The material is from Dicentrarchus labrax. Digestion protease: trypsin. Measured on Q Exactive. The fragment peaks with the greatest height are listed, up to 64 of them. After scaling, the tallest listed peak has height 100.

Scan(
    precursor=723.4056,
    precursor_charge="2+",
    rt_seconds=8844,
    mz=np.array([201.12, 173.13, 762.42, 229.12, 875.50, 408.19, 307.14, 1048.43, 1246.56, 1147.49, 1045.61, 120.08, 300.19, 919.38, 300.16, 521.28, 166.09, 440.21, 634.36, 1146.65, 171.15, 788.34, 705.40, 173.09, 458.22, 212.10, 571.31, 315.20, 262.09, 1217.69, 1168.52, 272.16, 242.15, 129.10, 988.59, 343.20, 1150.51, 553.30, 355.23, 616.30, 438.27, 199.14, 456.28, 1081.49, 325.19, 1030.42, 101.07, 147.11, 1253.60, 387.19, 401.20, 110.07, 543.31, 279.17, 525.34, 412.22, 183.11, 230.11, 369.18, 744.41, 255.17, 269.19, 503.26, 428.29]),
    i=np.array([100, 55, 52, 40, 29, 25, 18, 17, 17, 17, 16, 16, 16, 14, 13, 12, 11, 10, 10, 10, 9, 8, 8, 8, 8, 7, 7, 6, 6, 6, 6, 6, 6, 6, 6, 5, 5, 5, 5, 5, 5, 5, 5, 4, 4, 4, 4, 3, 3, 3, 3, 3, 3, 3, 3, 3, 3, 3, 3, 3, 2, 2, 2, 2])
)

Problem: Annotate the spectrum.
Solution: 129.10 -> y1-H2O, 147.11 -> y1, 173.09 -> int(AT), 201.12 -> a2, 212.10 -> int(ATG-H2O), 229.12 -> b2, 230.11 -> int(ATG), 242.15 -> int(IGA), 262.09 -> int(TC(cam)), 272.16 -> a3, 300.16 -> b3, 307.14 -> y2, 343.20 -> int(IATG), 355.23 -> int(LIGA), 401.20 -> b4, 408.19 -> y3, 440.21 -> b5-H2O, 458.22 -> b5, 503.26 -> y4-H2O, 521.28 -> y4, 543.31 -> a6, 553.30 -> b6-H2O, 571.31 -> b6, 634.36 -> y5, 705.40 -> y6, 744.41 -> y7-H2O, 762.42 -> y7, 875.50 -> y8, 988.59 -> y9, 1045.61 -> y10, 1146.65 -> y11, 1217.69 -> y12

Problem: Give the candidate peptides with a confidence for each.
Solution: DIATGLIGALLTC(cam)K - firm, 99%